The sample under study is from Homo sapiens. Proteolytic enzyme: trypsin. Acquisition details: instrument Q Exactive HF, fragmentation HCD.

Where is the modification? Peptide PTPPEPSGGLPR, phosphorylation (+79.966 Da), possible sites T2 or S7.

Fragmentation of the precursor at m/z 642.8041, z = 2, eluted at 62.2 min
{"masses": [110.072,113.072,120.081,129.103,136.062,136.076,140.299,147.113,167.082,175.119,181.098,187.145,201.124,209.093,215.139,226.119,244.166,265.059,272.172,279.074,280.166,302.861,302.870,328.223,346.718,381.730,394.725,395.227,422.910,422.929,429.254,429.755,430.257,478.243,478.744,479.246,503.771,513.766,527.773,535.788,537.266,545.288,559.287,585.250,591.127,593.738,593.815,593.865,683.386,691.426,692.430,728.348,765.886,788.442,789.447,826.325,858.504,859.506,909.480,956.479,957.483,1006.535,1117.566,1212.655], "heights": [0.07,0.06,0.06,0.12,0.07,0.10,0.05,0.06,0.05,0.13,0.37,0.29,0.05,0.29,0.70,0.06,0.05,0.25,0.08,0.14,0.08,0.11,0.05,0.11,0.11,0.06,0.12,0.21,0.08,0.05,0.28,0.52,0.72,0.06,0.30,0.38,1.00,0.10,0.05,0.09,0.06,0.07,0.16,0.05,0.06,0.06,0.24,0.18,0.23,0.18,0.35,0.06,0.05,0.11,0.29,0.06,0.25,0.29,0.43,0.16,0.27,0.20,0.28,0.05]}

Placement on T2 fits y10^2+ at 503.771, y7 at 683.386 and y9 at 909.480; placement on S7 does not. The position is T2, as in PT(ph)PPEPSGGLPR.

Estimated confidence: very strong, 99%
Marked peaks: 175.119 y1, 181.098 b2-H3PO4, 272.172 y2, 279.074 b2, 503.771 y10^2+, 545.288 y11-H3PO4^2+, 593.815 precursor-H3PO4^2+, 683.386 y7, 909.480 y9, 1006.535 y10